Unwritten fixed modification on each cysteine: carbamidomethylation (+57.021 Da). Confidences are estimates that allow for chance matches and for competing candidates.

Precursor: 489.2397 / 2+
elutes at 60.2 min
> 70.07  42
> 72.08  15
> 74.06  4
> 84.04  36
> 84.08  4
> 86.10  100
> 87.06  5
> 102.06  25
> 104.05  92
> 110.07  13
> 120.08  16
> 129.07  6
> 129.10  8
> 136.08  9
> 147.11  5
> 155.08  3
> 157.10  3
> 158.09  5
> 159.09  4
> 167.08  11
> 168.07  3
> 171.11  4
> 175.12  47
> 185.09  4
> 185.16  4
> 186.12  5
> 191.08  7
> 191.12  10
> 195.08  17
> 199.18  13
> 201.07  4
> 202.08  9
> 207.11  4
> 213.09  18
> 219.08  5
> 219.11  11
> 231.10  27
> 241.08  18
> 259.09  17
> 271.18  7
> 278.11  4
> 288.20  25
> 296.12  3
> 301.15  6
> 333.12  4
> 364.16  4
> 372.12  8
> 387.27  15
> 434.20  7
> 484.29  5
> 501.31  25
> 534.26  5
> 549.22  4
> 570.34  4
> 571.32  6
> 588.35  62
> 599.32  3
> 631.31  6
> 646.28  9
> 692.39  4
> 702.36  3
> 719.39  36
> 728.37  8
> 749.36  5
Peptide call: EEMSNVLR 99%
Modified residues: none
Elemental formula: C39H68N12O15S
Matched intensity: 68%
Cleavages seen: 6 of 7
Marked peaks:
imm(V) 72.08
imm(E-H2O) 84.04
imm(L/I) 86.10
imm(N) 87.06
a1 102.06
imm(M) 104.05
y1-NH3 158.09
y1 175.12
internal-MS-CO 191.08
internal-MS-H2O 201.07
internal-SN 202.08
internal-MS 219.08
a2 231.10
b2-H2O 241.08
b2 259.09
y2-NH3 271.18
y2 288.20
internal-SNV 301.15
internal-MSN 333.12
b3-H2O 372.12
y3 387.27
y4-NH3 484.29
y4 501.31
y5-H2O 570.34
y5-NH3 571.32
y5 588.35
y6-NH3 702.36
y6 719.39

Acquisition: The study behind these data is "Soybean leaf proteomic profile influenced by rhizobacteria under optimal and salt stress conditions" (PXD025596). Source organism: Glycine max. Recorded for this sample: material: leaf; setting: growth chamber, vermiculite; time: 28 days after planting. Peptides were generated by digestion with trypsin. Run on Q Exactive HF.